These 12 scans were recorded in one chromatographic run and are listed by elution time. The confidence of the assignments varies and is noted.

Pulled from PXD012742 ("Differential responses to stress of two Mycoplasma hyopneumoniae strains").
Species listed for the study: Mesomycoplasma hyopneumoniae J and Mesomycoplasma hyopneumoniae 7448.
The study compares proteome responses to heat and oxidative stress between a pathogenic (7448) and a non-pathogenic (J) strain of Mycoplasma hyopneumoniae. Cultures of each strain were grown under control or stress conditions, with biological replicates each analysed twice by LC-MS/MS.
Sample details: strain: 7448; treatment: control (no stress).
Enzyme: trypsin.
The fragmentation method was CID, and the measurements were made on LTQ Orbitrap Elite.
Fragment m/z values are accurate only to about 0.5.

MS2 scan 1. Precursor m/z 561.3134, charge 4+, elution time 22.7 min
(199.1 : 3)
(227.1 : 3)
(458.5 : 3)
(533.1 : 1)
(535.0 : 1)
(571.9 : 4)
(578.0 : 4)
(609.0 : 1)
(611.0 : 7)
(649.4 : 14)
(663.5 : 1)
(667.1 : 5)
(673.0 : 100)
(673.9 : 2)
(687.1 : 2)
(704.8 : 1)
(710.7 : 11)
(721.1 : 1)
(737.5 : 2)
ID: ILADVEKTPNGAIKVDQFQR
Probability correct: 90%
Assignments:
673.0,y18³⁺
649.4,y17³⁺
710.7,y19³⁺
611.0,y16³⁺
458.5,y12³⁺
227.1,b2
199.1,a2

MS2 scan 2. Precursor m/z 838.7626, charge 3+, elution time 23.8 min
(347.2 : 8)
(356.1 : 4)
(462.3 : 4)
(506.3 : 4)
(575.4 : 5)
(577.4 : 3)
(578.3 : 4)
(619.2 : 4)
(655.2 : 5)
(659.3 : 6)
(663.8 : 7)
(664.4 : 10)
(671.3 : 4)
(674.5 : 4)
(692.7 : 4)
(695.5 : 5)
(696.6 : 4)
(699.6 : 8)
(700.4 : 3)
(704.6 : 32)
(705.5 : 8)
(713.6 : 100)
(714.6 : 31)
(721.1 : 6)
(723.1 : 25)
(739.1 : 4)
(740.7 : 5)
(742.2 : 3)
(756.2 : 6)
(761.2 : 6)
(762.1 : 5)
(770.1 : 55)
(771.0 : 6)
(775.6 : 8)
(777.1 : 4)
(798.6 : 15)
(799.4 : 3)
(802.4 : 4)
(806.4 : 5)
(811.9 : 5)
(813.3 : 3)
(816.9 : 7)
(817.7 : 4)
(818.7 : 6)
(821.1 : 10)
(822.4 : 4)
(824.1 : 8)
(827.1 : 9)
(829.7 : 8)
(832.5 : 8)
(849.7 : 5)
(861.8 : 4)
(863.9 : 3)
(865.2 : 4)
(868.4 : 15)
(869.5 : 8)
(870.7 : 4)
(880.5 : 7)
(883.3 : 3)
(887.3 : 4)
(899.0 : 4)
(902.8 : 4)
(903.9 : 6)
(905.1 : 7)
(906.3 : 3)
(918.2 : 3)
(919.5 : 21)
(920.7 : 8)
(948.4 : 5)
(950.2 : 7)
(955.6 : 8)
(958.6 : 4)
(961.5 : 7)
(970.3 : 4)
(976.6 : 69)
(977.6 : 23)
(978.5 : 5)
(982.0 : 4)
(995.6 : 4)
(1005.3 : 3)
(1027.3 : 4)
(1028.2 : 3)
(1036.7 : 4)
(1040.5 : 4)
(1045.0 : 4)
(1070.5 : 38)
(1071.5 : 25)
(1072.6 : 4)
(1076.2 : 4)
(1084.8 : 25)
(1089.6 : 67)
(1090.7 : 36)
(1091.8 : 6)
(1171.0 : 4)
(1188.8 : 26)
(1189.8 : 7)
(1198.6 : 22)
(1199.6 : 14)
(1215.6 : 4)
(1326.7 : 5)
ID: AYRDASGFSDQKVIGSGTVLDTAR
Probability correct: 99%
Assignments:
713.6,b13²⁺
976.6,y10
1089.6,y11
770.1,b14²⁺
1070.5,b10
1090.7,y11 isotope
704.6,b13-H2O²⁺
1188.8,y12
723.1,y14²⁺
1084.8,b21²⁺
1071.5,b10 isotope
977.6,y10 isotope
1198.6,b11
919.5,y9
798.6,b15²⁺
868.4,b8
1199.6,b11 isotope
775.6,y7
347.2,y3
824.1,y16²⁺
832.5,y8
869.5,b8 isotope
1189.8,y12 isotope
575.4,y5
1326.7,b12
958.6,y10-H2O
462.3,y4
674.5,y6
506.3,b4

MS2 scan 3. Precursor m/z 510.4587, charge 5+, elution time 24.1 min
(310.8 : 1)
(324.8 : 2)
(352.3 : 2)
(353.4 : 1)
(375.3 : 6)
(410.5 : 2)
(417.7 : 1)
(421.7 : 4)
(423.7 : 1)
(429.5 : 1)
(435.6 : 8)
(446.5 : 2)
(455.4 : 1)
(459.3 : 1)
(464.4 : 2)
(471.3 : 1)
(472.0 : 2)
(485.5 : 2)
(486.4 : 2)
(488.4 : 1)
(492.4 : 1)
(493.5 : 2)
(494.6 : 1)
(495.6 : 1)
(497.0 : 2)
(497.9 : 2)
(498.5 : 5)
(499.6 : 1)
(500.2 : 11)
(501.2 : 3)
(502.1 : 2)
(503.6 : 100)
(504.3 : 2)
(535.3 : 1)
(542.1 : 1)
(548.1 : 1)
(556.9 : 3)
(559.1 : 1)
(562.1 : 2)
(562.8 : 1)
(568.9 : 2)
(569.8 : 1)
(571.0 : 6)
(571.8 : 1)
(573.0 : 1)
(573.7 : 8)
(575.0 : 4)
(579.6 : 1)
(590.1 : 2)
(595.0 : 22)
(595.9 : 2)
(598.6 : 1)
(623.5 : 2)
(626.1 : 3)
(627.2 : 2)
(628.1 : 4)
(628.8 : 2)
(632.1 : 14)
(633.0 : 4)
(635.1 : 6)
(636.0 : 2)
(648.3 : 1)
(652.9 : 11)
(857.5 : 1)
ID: EEGGRHTPFFKNYKPQFYFR
Probability correct: 98%
Assignments:
595.0,y13³⁺
632.1,y9²⁺ or y4
493.5,y7²⁺

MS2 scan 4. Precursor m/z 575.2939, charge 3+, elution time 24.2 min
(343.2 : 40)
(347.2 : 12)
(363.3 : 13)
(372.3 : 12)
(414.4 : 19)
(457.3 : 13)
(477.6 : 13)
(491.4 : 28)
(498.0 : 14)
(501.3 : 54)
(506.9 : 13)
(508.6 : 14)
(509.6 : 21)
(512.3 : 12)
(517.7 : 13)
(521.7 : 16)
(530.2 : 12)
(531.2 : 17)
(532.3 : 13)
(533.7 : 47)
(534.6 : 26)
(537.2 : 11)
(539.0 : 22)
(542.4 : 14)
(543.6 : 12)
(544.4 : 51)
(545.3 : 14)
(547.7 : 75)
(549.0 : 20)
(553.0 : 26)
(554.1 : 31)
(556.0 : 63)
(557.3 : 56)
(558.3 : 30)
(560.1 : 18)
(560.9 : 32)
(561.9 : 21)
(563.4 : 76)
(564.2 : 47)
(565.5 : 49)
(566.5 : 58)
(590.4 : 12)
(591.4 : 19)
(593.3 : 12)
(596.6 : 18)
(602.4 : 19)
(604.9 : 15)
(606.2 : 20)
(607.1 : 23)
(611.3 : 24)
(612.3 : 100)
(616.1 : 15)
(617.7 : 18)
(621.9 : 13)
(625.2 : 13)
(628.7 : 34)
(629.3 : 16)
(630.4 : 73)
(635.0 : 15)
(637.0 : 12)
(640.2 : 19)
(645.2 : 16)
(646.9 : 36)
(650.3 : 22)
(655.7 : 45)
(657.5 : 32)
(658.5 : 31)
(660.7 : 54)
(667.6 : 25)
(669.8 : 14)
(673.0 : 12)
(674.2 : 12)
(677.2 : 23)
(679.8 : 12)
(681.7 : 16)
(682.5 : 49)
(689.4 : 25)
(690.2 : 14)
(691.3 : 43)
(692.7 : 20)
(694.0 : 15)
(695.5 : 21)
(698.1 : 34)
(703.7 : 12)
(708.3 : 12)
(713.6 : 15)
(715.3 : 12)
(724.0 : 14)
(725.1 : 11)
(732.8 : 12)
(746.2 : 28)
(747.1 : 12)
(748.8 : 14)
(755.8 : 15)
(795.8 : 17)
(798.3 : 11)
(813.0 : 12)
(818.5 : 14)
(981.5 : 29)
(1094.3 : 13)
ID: VNEKAFEYLESAPAR
Probability correct: 99%
Assignments:
612.3,b10²⁺
547.7,b9²⁺
630.4,y6
501.3,y5
655.7,b11²⁺
691.3,y12²⁺ or b12²⁺
343.2,y3 or b3
981.5,b8
491.4,b8²⁺
689.4,b6
414.4,y4
755.8,y13²⁺
818.5,b7
542.4,b5 or y14³⁺
813.0,y14²⁺
372.3,y7²⁺

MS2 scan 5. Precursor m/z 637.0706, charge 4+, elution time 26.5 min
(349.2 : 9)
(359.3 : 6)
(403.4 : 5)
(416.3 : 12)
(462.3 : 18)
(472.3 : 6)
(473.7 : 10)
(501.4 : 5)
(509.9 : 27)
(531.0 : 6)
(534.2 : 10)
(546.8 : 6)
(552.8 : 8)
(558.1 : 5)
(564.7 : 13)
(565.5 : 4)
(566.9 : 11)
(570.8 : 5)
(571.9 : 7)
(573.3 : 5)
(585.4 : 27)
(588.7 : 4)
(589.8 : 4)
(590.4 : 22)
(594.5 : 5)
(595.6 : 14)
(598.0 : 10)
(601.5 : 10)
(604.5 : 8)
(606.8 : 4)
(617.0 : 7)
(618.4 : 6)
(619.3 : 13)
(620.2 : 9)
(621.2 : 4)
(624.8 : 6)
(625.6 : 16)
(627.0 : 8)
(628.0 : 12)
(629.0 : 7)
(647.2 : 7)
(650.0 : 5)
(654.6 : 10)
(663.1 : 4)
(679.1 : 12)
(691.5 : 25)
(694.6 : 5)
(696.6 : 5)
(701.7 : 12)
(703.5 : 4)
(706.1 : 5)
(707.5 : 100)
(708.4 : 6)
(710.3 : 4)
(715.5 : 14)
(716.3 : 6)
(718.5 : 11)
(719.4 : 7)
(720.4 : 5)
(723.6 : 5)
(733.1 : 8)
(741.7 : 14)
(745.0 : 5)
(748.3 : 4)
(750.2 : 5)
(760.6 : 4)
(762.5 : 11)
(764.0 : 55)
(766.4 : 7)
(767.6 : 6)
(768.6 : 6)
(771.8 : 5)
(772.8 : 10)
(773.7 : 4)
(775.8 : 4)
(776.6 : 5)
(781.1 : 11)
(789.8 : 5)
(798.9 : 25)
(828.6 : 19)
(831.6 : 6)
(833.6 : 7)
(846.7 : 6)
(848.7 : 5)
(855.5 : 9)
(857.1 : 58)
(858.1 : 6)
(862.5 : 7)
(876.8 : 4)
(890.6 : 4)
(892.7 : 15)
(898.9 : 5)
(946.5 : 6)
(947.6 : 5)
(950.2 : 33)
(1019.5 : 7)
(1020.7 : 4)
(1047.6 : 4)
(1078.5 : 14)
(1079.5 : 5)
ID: NKQYIDAGEIGDYVEFDKQGKK
Probability correct: 99%
Assignments:
707.5,y12²⁺
857.1,y15²⁺
764.0,y13²⁺
950.2,y17²⁺
828.6,y14²⁺
892.7,y16²⁺
595.6,b11²⁺ or y16³⁺
1078.5,y9
679.1,y11²⁺
566.9,b10²⁺
762.5,b6
534.2,b4
1019.5,b9
1079.5,y9 isotope
703.5,y6
1020.7,b9 isotope

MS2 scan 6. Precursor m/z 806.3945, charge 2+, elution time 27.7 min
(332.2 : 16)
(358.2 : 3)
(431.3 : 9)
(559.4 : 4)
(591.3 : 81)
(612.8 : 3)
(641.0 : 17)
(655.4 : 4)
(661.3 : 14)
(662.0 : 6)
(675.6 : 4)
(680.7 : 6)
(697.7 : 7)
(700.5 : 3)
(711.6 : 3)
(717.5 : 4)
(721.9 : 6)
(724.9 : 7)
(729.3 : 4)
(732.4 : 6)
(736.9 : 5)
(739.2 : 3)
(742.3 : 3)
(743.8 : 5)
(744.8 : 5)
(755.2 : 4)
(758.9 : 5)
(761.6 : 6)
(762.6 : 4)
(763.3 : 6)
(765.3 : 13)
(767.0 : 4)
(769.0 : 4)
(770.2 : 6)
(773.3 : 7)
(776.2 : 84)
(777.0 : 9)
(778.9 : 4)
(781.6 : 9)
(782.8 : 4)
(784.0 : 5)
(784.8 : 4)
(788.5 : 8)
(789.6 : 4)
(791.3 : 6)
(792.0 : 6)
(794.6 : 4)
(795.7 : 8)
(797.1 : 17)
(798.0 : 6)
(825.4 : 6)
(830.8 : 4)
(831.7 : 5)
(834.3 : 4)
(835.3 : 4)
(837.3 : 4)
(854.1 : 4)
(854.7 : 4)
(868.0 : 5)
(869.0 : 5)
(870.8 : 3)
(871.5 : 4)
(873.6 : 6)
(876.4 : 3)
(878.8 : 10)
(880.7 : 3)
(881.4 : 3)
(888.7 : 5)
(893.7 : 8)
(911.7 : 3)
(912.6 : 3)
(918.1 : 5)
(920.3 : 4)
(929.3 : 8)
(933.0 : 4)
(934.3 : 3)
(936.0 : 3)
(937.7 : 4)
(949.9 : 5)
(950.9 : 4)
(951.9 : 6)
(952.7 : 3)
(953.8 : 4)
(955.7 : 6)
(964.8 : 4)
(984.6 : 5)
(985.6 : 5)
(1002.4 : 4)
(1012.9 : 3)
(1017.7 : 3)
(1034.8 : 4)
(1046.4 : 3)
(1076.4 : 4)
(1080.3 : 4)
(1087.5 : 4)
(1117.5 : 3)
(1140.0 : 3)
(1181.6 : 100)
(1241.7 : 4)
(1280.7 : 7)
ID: SMIVPM(ox)GVTAAEYAR
Probability correct: 98%
Assignments:
1181.6,y11
591.3,y11²⁺
797.1,p-H2O²⁺
641.0,y12²⁺
332.2,b3
781.6,y7
431.3,b4
1280.7,y12
732.4,b7
985.6,b10-H2O

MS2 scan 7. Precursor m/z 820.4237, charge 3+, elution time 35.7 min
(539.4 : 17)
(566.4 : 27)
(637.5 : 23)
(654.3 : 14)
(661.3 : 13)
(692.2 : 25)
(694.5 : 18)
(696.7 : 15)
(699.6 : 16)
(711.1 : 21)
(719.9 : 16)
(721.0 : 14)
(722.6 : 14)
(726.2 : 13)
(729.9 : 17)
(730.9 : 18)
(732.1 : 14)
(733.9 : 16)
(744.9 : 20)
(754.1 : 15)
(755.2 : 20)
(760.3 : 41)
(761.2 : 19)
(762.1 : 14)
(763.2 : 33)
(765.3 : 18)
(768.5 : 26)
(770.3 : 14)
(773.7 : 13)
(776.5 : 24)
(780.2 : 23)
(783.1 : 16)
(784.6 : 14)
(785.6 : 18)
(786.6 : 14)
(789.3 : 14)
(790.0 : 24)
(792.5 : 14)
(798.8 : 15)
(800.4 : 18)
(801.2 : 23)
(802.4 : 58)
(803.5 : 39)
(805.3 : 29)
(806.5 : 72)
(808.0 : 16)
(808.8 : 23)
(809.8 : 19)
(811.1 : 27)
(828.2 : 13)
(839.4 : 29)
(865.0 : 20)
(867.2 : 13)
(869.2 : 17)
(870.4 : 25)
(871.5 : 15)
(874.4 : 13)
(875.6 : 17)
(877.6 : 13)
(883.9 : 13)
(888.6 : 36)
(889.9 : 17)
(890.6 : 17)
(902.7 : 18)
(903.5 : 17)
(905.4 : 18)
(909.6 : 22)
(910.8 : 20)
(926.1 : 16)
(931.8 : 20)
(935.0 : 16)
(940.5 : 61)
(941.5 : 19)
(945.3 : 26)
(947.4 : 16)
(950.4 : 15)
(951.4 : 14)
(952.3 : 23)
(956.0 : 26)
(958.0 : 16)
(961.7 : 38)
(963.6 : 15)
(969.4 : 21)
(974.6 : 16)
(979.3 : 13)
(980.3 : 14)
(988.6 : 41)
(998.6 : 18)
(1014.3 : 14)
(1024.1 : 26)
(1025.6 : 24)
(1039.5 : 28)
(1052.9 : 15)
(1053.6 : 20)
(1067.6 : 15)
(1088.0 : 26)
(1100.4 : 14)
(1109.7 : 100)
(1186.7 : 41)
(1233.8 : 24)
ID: LKLEGFDTQKIFVTGQDYNDK
Probability correct: 99%
Assignments:
1109.7,y19²⁺
940.5,y8
1186.7,y10
988.6,y17²⁺
760.3,b13²⁺
839.4,y7
1039.5,y9
811.1,b14²⁺
637.5,b11²⁺
711.1,b12²⁺
941.5,y8 isotope
539.4,y4
654.3,y5

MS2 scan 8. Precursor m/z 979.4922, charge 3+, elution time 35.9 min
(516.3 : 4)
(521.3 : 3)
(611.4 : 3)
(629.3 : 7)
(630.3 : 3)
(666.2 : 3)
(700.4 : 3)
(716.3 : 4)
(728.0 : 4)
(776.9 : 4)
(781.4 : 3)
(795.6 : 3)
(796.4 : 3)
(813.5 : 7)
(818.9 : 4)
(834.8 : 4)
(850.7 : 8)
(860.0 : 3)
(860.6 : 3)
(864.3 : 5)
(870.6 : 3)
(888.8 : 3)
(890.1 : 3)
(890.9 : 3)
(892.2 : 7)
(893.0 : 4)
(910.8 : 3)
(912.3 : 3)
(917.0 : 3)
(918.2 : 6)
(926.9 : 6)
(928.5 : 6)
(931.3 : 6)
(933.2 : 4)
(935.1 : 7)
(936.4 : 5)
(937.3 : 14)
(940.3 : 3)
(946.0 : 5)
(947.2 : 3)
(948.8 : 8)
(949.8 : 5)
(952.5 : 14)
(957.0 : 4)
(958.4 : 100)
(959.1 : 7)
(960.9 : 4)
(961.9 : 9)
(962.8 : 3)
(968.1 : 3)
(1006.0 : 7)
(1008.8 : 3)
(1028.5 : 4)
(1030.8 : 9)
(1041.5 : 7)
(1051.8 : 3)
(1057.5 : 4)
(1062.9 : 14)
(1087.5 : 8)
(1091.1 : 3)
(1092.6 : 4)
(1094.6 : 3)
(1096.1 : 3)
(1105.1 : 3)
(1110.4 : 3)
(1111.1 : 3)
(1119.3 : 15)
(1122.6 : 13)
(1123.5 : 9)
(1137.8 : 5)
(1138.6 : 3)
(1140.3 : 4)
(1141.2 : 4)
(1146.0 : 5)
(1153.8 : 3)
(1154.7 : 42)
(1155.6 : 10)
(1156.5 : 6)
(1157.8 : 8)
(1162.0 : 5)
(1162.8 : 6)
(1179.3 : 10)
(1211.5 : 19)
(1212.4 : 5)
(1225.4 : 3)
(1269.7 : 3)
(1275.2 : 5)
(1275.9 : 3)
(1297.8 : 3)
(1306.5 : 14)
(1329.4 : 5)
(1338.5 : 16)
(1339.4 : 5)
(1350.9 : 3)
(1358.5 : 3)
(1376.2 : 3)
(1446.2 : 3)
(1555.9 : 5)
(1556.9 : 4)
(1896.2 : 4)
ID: ANSDKIALNNIGAVTNALDLM(ox)M(ox)EKDSR
Probability correct: 99%
Assignments:
1154.7,b11 or y21²⁺
1211.5,y22²⁺ or b12
1338.5,b25²⁺
1119.3,y20²⁺
1062.9,y19²⁺
850.7,y23³⁺
948.8,b19²⁺ or y17²⁺
813.5,b8
892.2,y16²⁺
629.3,b6
928.5,y7
1275.2,y23²⁺
516.3,b5
700.4,b7
781.4,y6
630.3,b6 isotope
1269.7,y10
611.4,b6-H2O
1376.2,y25²⁺

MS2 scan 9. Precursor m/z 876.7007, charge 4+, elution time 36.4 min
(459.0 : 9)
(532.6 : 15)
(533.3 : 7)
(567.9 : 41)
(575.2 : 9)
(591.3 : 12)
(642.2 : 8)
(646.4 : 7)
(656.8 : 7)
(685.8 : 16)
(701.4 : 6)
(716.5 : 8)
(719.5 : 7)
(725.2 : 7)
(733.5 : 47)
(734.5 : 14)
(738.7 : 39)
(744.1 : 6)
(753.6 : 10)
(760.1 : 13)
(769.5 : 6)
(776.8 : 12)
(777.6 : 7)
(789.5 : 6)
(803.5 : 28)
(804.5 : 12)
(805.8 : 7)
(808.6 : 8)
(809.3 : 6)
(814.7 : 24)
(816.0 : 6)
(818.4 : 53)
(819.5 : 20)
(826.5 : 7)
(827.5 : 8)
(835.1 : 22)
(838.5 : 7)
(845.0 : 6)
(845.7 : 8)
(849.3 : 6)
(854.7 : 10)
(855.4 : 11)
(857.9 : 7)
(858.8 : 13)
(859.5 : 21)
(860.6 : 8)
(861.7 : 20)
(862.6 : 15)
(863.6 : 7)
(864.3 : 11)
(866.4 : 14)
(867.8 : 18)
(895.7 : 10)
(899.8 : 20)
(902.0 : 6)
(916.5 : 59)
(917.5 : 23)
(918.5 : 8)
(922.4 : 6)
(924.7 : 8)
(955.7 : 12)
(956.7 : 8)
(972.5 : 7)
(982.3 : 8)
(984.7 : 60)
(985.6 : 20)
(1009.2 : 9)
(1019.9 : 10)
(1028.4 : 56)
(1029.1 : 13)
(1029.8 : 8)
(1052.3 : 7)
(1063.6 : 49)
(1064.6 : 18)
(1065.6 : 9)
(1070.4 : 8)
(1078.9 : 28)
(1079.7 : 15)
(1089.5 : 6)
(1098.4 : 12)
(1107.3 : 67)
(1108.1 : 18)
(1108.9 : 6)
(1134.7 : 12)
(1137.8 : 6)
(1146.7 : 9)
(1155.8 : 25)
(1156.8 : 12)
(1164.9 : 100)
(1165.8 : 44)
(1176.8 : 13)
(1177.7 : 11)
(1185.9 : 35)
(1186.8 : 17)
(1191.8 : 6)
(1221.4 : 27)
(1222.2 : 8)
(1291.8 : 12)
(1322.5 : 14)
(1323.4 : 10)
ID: SLRYAPDIFLDGTSGLEYKQDTGDKPYLQGR
Probability correct: 99%
Assignments:
1164.9,y21²⁺
1107.3,y20²⁺
984.7,y17²⁺
916.5,b8
1028.4,y18²⁺
1063.6,b9
733.5,y6
567.9,y10²⁺
738.7,y20³⁺
1185.9,b21²⁺
803.5,b7
1078.9,y19²⁺
1221.4,y22²⁺
917.5,b8 isotope
835.1,y14²⁺
899.8,y15²⁺
861.7,y7
1064.6,b9 isotope
532.6,b9²⁺
734.5,y6 isotope
1322.5,b24²⁺
1176.8,b10 or b21-H2O²⁺
591.3,b5
804.5,b7 isotope
1291.8,b11
1134.7,y10
753.6,y13²⁺
459.0,b8²⁺
646.4,b11²⁺

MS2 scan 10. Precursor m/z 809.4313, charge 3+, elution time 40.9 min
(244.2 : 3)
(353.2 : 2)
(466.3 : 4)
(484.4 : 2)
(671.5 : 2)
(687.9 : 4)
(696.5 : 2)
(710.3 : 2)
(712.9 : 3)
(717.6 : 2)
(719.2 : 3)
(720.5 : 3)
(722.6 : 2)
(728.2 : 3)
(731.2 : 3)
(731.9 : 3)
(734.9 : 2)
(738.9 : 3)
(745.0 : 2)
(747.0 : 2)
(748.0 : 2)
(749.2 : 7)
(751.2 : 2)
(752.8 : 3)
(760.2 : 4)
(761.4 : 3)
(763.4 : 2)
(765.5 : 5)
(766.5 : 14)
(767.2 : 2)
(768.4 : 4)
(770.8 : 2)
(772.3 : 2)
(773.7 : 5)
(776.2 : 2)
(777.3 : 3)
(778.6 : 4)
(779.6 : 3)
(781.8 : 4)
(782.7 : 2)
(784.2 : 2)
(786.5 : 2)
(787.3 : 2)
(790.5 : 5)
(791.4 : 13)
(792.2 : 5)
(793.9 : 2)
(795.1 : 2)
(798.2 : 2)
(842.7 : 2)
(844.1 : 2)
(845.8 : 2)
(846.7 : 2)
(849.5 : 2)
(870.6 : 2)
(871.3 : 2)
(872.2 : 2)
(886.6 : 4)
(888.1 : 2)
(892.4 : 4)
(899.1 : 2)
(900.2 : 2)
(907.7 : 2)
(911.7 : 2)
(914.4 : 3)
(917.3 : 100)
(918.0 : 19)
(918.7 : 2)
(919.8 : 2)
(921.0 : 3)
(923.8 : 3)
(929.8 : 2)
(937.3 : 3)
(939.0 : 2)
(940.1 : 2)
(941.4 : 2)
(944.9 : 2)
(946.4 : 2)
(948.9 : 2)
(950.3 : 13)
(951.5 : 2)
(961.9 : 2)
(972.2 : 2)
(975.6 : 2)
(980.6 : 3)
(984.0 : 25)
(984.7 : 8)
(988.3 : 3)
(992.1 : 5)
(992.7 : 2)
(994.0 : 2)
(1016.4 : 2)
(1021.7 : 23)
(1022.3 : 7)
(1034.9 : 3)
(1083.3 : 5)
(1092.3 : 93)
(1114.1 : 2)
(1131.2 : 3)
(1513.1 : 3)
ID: AEGLINQLEKSITDQGEKIDPK
Probability correct: 80%
Assignments:
1092.3,b20²⁺
950.3,b9-H2O
768.4,y7-H2O
466.3,b5-H2O
244.2,y2
353.2,b4-H2O
972.2,y17²⁺

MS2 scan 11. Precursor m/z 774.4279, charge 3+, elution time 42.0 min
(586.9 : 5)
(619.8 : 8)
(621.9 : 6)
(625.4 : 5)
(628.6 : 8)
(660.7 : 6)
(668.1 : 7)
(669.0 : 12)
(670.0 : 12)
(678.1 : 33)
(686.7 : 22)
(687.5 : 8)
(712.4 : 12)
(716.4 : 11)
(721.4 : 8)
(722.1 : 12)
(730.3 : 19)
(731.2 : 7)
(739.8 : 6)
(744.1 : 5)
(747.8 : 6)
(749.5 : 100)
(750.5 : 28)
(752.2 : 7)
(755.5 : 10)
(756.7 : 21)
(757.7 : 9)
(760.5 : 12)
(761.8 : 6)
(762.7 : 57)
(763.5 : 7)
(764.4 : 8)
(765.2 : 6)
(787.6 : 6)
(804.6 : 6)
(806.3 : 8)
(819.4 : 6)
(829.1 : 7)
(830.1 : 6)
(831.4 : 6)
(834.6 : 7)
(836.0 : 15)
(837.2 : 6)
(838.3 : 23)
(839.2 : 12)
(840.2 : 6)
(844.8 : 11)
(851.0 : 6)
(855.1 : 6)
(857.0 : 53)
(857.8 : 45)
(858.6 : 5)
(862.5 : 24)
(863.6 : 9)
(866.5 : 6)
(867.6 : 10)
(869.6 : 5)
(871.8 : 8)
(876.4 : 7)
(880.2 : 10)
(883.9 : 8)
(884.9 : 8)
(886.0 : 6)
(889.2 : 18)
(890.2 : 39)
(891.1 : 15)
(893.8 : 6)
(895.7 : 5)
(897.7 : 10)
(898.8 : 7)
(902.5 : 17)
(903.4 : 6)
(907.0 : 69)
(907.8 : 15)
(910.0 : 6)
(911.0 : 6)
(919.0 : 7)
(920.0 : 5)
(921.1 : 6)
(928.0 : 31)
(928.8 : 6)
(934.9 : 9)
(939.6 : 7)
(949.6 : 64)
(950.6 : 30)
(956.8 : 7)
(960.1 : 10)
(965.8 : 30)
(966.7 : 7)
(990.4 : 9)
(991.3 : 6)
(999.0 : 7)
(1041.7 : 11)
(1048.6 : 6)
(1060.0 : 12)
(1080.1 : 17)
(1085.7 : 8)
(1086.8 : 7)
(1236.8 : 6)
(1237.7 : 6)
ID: TKINLSNQSVSTVSLPFLGMGK
Probability correct: 99%
Assignments:
749.5,y7
949.6,y9
678.1,b13-H2O²⁺
950.6,y9 isotope
965.8,b18²⁺
750.5,y7 isotope
862.5,y8
730.3,b14²⁺
1060.0,b20²⁺
863.6,y8 isotope
990.4,y19²⁺
1085.7,b10
1086.8,b10 isotope
1048.6,y10
1236.8,y12
1237.7,y12 isotope

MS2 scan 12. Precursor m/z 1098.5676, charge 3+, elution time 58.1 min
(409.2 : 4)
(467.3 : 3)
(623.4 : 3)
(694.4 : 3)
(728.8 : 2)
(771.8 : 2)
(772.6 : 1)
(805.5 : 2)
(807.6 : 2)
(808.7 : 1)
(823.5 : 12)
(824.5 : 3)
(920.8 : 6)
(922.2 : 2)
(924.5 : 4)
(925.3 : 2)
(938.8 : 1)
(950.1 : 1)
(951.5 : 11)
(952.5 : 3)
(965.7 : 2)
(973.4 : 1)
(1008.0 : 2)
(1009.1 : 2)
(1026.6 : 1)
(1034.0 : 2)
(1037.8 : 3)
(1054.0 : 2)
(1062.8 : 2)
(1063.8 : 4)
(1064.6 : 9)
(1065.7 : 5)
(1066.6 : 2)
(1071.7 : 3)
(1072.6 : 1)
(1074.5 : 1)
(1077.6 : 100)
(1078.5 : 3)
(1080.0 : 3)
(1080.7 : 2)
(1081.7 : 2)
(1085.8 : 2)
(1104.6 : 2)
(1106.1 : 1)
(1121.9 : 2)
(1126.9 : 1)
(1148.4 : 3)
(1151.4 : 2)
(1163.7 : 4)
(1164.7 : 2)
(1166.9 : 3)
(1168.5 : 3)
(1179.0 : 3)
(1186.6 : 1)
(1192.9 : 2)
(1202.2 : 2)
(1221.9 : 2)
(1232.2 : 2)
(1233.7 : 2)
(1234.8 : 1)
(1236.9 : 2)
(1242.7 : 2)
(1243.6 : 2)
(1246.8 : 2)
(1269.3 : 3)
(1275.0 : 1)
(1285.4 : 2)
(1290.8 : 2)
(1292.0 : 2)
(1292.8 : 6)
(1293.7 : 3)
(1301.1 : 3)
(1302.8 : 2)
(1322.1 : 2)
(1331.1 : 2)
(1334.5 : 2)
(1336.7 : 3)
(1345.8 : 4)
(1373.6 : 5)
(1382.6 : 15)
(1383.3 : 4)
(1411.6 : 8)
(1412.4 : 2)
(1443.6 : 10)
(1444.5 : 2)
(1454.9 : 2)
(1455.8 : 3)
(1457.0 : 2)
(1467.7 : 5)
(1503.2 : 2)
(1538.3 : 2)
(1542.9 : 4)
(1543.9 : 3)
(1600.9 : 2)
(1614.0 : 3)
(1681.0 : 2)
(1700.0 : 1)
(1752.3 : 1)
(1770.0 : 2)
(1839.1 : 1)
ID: AM(ox)AAGIPGIRVDGNDLLASYEVIKEAVDYAR
Probability correct: 99%
Assignments:
1382.6,y25²⁺
823.5,y7
951.5,y8
1443.6,b28²⁺
1064.6,y9
1292.8,y11
920.8,y16²⁺
1467.7,y27²⁺
1065.7,y9 isotope
1063.8,y19²⁺
1163.7,y10
1542.9,y13
409.2,y3
824.5,y7 isotope
694.4,y6
1543.9,y13 isotope
1168.5,b12
1614.0,y14
1293.7,y11 isotope
952.5,y8 isotope
1455.8,y12
623.4,y5
1538.3,y29²⁺
1164.7,y10 isotope
1503.2,y28²⁺